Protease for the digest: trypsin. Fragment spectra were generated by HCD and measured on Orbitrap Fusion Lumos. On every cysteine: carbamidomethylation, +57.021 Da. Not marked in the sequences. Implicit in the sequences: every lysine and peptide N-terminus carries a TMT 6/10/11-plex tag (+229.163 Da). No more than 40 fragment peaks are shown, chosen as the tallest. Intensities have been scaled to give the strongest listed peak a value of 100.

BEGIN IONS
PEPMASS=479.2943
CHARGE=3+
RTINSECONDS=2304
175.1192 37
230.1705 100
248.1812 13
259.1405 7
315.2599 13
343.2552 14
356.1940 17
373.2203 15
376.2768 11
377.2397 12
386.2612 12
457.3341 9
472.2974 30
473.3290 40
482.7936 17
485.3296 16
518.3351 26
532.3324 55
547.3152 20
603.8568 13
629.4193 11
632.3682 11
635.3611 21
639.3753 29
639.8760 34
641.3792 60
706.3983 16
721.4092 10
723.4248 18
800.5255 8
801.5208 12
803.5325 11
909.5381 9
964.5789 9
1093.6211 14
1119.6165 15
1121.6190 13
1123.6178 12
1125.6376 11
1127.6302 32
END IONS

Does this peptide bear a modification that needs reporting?
Modifications to report: none.

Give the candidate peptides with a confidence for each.
IEYAKPTR, secure

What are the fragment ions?
ion	m/z
whole tag	230.1705
b5^2	532.3324
y1	175.1192
b2	472.2974
b3	635.3611
y7^2	547.3152
y6^2	482.7936
y3-NH3	356.1940
b4	706.3983
y3	373.2203
b1	343.2552
y7	1093.6211
a1	315.2599
y5	801.5208
internal-EYAK	721.4092
y6	964.5789
y2-NH3	259.1405